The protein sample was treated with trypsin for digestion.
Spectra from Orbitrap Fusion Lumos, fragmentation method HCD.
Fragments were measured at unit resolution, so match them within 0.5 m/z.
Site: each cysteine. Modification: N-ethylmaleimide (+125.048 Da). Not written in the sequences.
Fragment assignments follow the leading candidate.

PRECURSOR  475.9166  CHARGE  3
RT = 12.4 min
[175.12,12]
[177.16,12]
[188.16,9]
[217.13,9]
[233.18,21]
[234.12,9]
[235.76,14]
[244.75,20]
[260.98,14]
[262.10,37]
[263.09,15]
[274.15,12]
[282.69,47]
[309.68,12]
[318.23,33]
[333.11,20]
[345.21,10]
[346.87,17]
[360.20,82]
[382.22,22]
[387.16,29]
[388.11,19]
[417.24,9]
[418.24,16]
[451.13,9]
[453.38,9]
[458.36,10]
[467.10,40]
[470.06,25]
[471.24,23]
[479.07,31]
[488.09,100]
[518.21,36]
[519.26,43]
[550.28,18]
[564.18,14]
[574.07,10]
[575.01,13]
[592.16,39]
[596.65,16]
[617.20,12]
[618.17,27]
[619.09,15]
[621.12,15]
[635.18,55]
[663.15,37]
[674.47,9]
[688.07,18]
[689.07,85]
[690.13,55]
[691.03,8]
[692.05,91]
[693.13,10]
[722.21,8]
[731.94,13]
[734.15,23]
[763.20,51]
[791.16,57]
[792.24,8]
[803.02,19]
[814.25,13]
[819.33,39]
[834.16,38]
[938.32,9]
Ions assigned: y3 = 360.20, y4 = 488.09, y5 = 635.18, y5++ = 318.23, y6 = 692.05, y7 = 763.20, y7++ = 382.22, y8 = 834.16, b5 = 479.07, b6 = 592.16, b7 = 663.15, b8 = 734.15, b9 = 791.16, b10 = 938.32, y5-NH3 = 618.17, b9-H2O++ = 387.16, a6 = 564.18, b13-H2O++ or y5-H2O = 617.20, y5-NH3 iso1 = 619.09, y6 iso1 = 693.13, b9 iso1 = 792.24
Proposed sequence: VGHNAIAAGFQGQR
Confidence: 0.99
Modifications: none
Formula: C61H96N22O18
Precursor mass error: +0.5 ppm
Share of listed intensity explained: 47%
Cleavages seen: 7 of 13
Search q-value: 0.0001